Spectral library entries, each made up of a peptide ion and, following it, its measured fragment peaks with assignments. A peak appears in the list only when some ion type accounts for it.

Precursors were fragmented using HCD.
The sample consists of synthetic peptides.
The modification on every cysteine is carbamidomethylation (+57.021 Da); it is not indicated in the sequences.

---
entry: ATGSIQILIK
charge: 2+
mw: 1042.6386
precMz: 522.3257
mzs: [129.102, 130.086, 145.097, 147.113, 155.081, 159.076, 173.092, 199.180, 212.103, 227.175, 242.150, 246.107, 260.196, 299.136, 329.182, 355.233, 373.281, 386.203, 442.266, 468.317, 486.365, 597.400, 614.423, 727.506, 814.539, 871.560]
intensities: [15, 21, 100, 52, 32, 14, 62, 9, 22, 12, 35, 9, 35, 9, 13, 31, 41, 24, 12, 15, 34, 18, 45, 26, 24, 80]
ion: ["y1-H2O", "y1-NH3", "a2", "y1", "b2-H2O", "int TG", "b2", "int IL-CO", "b3-H2O", "int IL", "int IQ", "int TGS", "y2", "b4-H2O", "int SIQ", "int IQI", "y3", "int GSIQ", "int SIQI", "int IQIL", "y4", "y5-NH3", "y5", "y6", "y7", "y8"]
Confidence: 0.99

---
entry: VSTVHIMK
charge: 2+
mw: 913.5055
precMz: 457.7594
mzs: [110.071, 129.102, 130.086, 147.113, 159.113, 187.108, 223.155, 237.134, 251.150, 270.145, 278.153, 338.182, 350.218, 355.704, 364.710, 382.193, 391.238, 399.219, 408.225, 425.214, 451.265, 496.288, 524.281, 528.296, 627.364, 637.367, 728.412, 797.436, 815.443]
intensities: [15, 11, 13, 25, 48, 28, 12, 7, 24, 16, 17, 37, 12, 12, 12, 7, 18, 5, 26, 42, 25, 5, 11, 51, 26, 8, 56, 6, 100]
ion: ["imm(H)", "y1-H2O", "y1-NH3", "y1", "a2", "b2", "int HI-CO", "int VH", "int HI", "b3-H2O", "y2", "int TVH", "int VHI", "y6-H2O^2", "y6^2", "int HIM", "y3", "y7-H2O^2", "y7^2", "int STVH", "int TVHI", "a5", "b5", "y4", "y5", "b6", "y6", "y7-H2O", "y7"]
Confidence: 0.99

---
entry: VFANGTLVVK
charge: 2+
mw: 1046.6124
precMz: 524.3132
mzs: [120.081, 129.102, 130.086, 147.113, 191.118, 219.114, 219.149, 246.181, 247.144, 318.181, 345.249, 371.230, 458.332, 474.778, 559.381, 616.402, 713.419, 730.445, 783.472, 784.455, 801.482, 948.551]
intensities: [53, 8, 3, 8, 8, 7, 90, 8, 42, 5, 8, 3, 4, 4, 3, 13, 3, 36, 3, 8, 100, 22]
ion: ["imm(F)", "y1-H2O", "y1-NH3", "y1", "int FA-CO", "int FA", "a2", "y2", "b2", "b3", "y3", "int GTLV", "y4", "y9^2", "y5", "y6", "y7-NH3", "y7", "y8-H2O", "y8-NH3", "y8", "y9"]
Confidence: 0.99

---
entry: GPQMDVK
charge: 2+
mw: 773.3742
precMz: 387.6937
mzs: [101.071, 127.087, 129.102, 130.086, 147.113, 155.081, 226.118, 228.170, 246.181, 247.075, 260.106, 283.140, 350.670, 359.183, 361.207, 375.131, 472.184, 474.202, 492.247, 529.207, 602.296, 603.281, 620.306]
intensities: [21, 95, 52, 32, 71, 32, 18, 11, 100, 9, 5, 7, 4, 14, 19, 15, 20, 4, 27, 4, 16, 38, 28]
ion: ["imm(Q)", "a2", "y1-H2O", "y1-NH3", "y1", "b2", "int PQ", "y2-H2O", "y2", "int MD", "int QM", "b3", "y6-NH3^2", "y6^2", "y3", "int QMD", "int PQMD", "int QMDV", "y4", "b5", "y5-H2O", "y5-NH3", "y5"]
Confidence: 0.99

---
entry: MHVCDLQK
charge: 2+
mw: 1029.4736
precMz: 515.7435
mzs: [104.053, 110.071, 129.102, 130.086, 147.113, 209.139, 237.134, 241.112, 257.160, 258.144, 269.106, 275.171, 368.175, 375.132, 388.255, 389.148, 441.710, 450.223, 488.218, 503.282, 507.233, 512.190, 643.232, 663.312, 728.323, 745.357, 756.316, 762.380, 884.381, 899.438]
intensities: [7, 10, 22, 11, 24, 6, 7, 18, 7, 13, 100, 9, 24, 10, 15, 4, 8, 72, 5, 5, 5, 7, 26, 34, 5, 7, 15, 70, 6, 15]
ion: ["imm(M)", "imm(H)", "y1-H2O", "y1-NH3", "y1", "int HV-CO", "int HV", "a2", "y2-H2O", "y2-NH3", "b2", "y2", "b3", "int VCD", "y3", "int CDL", "y7-NH3^2", "y7^2", "int VCDL", "y4", "precursor-NH3^2", "int HVCD", "b5", "y5", "a6", "y6-NH3", "b6", "y6", "b7", "y7"]
Confidence: 0.99